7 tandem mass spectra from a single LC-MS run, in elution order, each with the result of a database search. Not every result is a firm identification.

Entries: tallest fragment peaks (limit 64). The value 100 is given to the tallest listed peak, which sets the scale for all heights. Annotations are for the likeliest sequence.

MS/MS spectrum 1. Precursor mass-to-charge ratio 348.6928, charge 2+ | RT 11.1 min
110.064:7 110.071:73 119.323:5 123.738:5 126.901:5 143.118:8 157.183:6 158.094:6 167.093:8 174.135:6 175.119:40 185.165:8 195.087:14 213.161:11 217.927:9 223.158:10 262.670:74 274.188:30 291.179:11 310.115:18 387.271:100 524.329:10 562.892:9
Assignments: nothing assigned
Peptide: no confident match

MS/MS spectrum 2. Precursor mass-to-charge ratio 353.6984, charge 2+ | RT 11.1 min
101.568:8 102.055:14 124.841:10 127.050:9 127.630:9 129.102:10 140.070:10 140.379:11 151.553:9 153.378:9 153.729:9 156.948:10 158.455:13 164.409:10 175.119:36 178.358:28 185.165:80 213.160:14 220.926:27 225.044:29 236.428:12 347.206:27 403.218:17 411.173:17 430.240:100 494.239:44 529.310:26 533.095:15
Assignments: nothing assigned
Peptide: not identified

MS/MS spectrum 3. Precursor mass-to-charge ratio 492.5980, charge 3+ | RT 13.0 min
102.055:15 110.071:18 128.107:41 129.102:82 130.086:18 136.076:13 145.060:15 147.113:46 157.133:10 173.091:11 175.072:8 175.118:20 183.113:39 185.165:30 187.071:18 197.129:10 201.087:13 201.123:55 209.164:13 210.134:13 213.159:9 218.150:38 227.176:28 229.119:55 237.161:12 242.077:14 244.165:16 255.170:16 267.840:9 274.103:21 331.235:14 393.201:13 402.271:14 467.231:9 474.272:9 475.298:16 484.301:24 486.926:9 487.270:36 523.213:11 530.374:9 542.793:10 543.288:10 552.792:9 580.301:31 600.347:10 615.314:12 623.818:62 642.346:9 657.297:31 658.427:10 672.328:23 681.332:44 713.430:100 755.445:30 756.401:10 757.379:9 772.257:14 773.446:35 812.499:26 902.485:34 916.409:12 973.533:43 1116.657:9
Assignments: y1 = 147.11, y2 = 218.15, b2 = 173.09, b10^2 = 552.79, y1-H2O = 129.10, y1-NH3 = 130.09, y2-NH3 = 201.12, prec-NH3^3 = 486.93, imm E = 102.06
Peptide: TAAKVDEFLEGPAK [speculative, 35%]; alternatively EIRESGLTIEEAK via the M+1 peak [speculative, 30%]
Probable co-eluting peptide: LDSGEAEDQKALAK/3 at m/z 492.25, with b2 = 229.12, y3 = 331.24, y4 = 402.27, y6 = 658.43, y7 = 773.45, y9 = 973.53

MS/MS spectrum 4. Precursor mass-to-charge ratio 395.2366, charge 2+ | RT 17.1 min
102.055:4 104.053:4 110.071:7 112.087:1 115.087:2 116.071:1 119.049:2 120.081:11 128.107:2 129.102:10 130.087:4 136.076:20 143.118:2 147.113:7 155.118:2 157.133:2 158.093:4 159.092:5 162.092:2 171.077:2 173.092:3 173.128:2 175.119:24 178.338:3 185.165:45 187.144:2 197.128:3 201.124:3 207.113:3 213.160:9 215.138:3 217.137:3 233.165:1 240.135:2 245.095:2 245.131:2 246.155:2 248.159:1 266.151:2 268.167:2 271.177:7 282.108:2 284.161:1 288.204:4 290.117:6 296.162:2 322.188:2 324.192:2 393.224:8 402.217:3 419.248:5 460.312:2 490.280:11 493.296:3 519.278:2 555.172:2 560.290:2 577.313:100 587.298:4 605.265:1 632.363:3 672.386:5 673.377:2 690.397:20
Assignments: y1 = 175.12, y3 = 419.25, y4 = 490.28, y5 = 577.31, b2 = 213.16, y1-NH3 = 158.09, y3-NH3 = 402.22, y5-NH3 = 560.29, a2 = 185.17, internal IM-CO = 217.14, internal IM = 245.13, imm M = 104.05, imm R-NH3 = 112.09
Peptide: IVSAIMR [tentative, 40%]; alternatively VISAIMR [speculative, 5%]

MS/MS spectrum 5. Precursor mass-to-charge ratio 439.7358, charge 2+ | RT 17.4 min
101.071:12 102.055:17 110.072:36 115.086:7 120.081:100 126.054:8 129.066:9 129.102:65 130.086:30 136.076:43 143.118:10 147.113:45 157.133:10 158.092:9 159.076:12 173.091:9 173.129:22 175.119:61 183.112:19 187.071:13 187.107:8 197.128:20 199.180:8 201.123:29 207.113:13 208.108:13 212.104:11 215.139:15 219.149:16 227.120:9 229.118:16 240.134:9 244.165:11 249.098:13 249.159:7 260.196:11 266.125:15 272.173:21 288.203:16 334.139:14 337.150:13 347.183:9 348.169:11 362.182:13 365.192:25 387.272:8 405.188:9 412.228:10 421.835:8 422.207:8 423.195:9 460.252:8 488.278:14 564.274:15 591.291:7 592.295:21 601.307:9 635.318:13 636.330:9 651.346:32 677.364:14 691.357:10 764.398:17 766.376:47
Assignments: nothing assigned
Peptide: unassigned

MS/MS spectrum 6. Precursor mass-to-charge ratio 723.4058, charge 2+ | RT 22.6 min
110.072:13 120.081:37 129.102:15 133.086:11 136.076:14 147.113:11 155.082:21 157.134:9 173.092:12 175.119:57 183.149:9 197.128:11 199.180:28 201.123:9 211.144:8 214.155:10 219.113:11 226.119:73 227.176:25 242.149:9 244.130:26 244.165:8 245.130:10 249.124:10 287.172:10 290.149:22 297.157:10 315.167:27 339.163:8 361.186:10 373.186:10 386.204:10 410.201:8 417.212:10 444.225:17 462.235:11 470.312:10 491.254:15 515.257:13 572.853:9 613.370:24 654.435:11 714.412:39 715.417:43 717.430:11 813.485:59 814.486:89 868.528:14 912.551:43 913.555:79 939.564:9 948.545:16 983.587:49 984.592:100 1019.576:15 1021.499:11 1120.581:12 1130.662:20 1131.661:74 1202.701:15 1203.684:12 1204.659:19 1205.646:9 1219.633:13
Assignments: nothing assigned
Peptide: no peptide assigned

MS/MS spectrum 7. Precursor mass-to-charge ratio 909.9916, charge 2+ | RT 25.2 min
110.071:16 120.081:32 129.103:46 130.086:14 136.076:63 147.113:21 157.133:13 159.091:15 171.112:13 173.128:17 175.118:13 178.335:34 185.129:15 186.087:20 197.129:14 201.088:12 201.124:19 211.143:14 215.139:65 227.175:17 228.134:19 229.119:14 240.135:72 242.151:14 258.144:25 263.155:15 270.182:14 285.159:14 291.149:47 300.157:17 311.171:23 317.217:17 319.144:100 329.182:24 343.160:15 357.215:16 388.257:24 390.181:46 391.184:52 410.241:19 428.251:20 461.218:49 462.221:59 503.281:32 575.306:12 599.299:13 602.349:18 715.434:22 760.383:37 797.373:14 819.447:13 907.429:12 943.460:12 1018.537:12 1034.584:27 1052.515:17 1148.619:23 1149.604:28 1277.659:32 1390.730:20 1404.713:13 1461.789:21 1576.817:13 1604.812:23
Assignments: nothing assigned
Peptide: unidentified

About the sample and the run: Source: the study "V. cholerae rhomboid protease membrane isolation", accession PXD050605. The sample derives from Vibrio cholerae O1 biovar El Tor str. N16961. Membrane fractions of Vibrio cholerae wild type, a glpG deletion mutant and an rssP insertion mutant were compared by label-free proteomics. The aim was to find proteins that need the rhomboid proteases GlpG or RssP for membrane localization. Experimental condition: strain: N16961; material: membrane fraction; fraction: gel band 10. Protease for the digest: trypsin. The mass spectrometer was Orbitrap Fusion Lumos.